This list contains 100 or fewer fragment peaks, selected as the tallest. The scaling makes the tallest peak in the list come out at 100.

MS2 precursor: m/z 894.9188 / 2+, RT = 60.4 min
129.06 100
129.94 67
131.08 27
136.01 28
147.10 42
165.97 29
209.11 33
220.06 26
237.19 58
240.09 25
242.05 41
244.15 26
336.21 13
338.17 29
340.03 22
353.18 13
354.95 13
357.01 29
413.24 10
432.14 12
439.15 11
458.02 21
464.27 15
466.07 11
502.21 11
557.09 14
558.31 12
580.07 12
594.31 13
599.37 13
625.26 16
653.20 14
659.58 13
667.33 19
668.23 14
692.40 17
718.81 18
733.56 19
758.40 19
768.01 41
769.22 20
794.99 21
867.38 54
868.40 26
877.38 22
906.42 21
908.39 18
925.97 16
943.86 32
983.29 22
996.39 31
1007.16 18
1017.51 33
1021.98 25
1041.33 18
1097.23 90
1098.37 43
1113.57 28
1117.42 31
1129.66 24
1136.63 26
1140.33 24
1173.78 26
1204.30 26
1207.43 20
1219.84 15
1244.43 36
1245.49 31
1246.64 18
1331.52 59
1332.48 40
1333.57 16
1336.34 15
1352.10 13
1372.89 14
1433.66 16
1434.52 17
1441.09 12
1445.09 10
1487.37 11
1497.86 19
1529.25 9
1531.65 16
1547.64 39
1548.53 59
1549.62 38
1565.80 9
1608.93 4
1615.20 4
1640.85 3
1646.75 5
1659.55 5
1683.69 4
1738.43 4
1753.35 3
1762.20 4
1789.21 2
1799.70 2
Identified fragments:
136.01 → Imm-Y
242.05 → b2
338.17 → y2
340.03 → b3-NH3
357.01 → b3
458.02 → b4
667.33 → y5
692.40 → b6
768.01 → y6
867.38 → y7
868.40 → y7 M+1
996.39 → y8
1097.23 → y9
1098.37 → y9 M+1
1244.43 → y10
1245.49 → y10 M+1
1331.52 → y11
1332.48 → y11 M+1
1433.66 → b13-H2O
1434.52 → b13-NH3
1547.64 → y13
Sequence: LQDTSFTEVTAEEYR
Est. probability: 0.99
Modifications: none
Calculated mass: 1787.8214 Da
Precursor error: +0.9 ppm
Explained intensity: 33%
Backbone bonds with an ion: 10 of 14
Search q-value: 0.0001

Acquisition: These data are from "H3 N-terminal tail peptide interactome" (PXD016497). Sample organism: Xenopus laevis. Sample conditions: material: egg extract; extract: biotinylated H3.3 N-terminal tail peptide pull-down, streptavidin beads. The proteins had been digested by trypsin. MS2 spectra: HCD, acquired on Orbitrap Fusion. MS2 resolution: low (0.5 m/z tolerance).